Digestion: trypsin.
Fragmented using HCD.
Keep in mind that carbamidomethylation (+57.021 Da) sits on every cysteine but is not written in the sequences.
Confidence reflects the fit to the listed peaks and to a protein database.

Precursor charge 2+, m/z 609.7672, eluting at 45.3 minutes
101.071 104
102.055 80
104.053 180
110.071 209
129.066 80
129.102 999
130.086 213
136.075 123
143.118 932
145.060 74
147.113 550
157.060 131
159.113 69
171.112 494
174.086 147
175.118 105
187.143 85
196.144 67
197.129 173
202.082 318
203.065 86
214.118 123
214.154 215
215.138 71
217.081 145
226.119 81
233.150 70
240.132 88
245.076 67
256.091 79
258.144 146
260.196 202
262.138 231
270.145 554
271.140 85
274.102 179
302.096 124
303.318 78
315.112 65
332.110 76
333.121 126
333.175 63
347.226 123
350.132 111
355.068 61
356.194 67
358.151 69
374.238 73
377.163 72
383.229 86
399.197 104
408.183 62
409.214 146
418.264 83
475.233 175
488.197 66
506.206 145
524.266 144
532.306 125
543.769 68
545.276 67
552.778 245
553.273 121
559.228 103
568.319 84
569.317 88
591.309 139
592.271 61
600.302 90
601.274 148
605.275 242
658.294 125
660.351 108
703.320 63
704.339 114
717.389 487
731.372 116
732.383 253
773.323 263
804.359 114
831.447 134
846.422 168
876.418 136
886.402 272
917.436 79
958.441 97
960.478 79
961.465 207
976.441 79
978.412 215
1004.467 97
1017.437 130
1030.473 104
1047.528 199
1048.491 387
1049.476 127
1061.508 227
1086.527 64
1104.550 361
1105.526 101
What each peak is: 147.113 y1 +K; 262.138 y2 +D; 399.197 y3 +H; 559.228 y4 +C; 658.294 y5 +V; 773.323 y6 +D; 886.402 y7 +L; 1017.437 y8 +M; 202.082 b2 +NS; 333.121 b3 +M; 129.102 y1-H2O; 130.086 y1-NH3; 315.112 b3-H2O; 174.086 a2; 104.053 imm. M; 110.071 imm. H
ID: NSMLDVCHDK
Probability: 99%
Monoisotopic mass: 1217.5169 Da; Mass error: +2.4 ppm; Matched intensity: 25%; Precursor neutral mass: 1217.520 Da; Order not shown by the fragments: N1-S2